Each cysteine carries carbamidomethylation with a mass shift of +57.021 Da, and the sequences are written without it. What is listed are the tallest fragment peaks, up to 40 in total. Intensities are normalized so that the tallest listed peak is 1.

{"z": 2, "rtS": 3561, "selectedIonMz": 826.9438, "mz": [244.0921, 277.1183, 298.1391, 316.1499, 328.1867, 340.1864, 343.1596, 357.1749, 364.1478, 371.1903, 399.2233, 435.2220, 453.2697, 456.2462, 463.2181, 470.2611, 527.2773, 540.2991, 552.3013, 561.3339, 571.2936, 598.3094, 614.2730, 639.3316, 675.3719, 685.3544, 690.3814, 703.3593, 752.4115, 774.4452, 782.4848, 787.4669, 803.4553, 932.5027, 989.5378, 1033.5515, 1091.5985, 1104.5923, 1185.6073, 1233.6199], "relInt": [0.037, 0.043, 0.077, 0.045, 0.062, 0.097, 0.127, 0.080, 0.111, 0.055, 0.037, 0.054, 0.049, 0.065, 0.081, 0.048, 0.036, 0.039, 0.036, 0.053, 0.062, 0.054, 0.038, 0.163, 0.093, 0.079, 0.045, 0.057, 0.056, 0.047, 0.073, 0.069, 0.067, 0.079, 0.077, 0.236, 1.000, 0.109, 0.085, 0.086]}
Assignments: 298.1391 b3-H2O, 316.1499 b3, 340.1864 int(PEI), 364.1478 int(SEF), 435.2220 a4, 453.2697 int(PEII), 463.2181 b4, 540.2991 int(PEIIS), 552.3013 y4, 639.3316 y5, 752.4115 y6, 1091.5985 y9
What it could be: {"VSEFVPEIISYIEK": "good, 90%"}
Modified residues: none | Calculated monoisotopic mass: 1651.8709 Da | Error: +1.3 ppm | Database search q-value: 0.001 | Observed mass: 1651.873 Da | Stretches of unproven order: V1-E3, P6-I8, Y11-K14

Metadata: Sample origin: Polytomella sp. SAG 198.80. Sample conditions: strain: SAG 198.80; material: cells; medium: HBP medium with butyrate (1 gC/L); time: exponential growth phase. Enzymatic digestion was performed using trypsin. Data were collected on Q Exactive HF.